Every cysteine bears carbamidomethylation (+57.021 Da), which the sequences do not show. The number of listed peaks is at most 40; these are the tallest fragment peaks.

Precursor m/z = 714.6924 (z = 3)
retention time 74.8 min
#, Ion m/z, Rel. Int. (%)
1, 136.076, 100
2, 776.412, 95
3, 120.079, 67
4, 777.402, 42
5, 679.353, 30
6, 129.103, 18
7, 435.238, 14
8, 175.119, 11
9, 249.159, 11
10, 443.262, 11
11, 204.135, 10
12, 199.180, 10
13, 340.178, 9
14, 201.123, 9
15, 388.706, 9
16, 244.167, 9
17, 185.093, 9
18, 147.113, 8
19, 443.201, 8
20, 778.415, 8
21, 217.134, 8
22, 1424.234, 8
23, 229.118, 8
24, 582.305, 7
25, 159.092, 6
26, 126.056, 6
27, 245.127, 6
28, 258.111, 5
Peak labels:
ion	m/z
y1 +R	175.12
y3 +PY	435.24
y4 +F	582.31
y5 +P	679.35
y5++	340.18
y6 +P	776.41
y6++	388.71
internal-DI-CO	201.12
internal-PF-CO	217.13
internal-DI	229.12
internal-PF	245.13
internal-QE	258.11
immonium F	120.08
immonium Y	136.08
Proposed peptide: TQEQFDIIYIDPPFPYR
Confidence: fairly high
Could also be: none in contention
Precursor mass error: +3.9 ppm
Share of listed intensity explained: 70%
Bond coverage: 5 of 16
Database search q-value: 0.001
Neutral mass: 2141.055 Da

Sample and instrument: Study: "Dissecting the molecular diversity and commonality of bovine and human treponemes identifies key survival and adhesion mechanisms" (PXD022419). Sample details: material: cell pellet. The sample was digested using trypsin. Data were collected on Q Exactive.